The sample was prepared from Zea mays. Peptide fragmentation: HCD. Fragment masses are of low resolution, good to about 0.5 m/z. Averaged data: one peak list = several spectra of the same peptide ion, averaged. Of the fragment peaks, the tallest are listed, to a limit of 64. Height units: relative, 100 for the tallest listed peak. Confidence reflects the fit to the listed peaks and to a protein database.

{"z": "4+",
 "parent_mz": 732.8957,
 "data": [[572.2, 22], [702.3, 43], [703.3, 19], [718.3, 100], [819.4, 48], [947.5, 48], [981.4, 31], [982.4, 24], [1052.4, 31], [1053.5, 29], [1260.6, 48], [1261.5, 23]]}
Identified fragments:
y7 718.3
y8 +T 819.4
y12 1260.6
b6 702.3
b6 13C 703.3
y12 13C 1261.5
Putative peptide: ALNEHHVLLEGTLLKPNMVTPGSDSKK
How sure: low, 60%
Runners-up: n/a